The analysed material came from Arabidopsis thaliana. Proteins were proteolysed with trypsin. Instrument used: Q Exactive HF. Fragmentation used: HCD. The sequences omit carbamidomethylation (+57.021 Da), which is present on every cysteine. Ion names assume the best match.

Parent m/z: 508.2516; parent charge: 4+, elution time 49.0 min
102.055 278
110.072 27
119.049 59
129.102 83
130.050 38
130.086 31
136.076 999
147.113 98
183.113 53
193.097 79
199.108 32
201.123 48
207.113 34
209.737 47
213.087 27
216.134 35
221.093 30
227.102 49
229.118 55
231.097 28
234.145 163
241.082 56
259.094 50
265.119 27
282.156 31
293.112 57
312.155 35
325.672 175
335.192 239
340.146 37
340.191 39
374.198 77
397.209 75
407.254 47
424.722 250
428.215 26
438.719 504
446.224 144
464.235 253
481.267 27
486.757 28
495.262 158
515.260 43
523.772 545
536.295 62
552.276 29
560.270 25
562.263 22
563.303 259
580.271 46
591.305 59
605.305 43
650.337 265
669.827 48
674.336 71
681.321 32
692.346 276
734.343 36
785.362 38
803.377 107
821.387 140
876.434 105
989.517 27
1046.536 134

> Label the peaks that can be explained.
y1 +K: 147.113
y2 +S: 234.145
y3 +T: 335.192
y4 +E: 464.235
y5 +V: 563.303
y5++: 282.156
y6 +E: 692.346
y7 +E: 821.387
b3 +RIH: 407.254
b4 +E: 536.295
b5 +N: 650.337
b5++: 325.672
b6++ +P: 374.198
b7 +E: 876.434
b7++: 438.719
b8 +L: 989.517
b8++: 495.262
b9 +G: 1046.536
b9++: 523.772
b10++ +Y: 605.305
b11++ +E: 669.827
b12++ +E: 734.343
y1-H2O: 129.102
y1-NH3: 130.086
y2-H2O: 216.134
y4-H2O: 446.224
y6-H2O: 674.336
y7-H2O: 803.377
b9-NH3++: 515.260
int GY-CO: 193.097
int PE-CO: 199.108
int EV-CO: 201.123
int ET-H2O: 213.087
int GY: 221.093
int PE: 227.102
int EV: 229.118
int ET: 231.097
int EE-H2O: 241.082
int EE: 259.094
int YE-CO: 265.119
int YE: 293.112
int PELG: 397.209
int PELGY: 560.270
immonium E: 102.055
immonium H: 110.072
immonium Y: 136.076

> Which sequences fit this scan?
1. RIHENPELGYEEVETSK - 0.99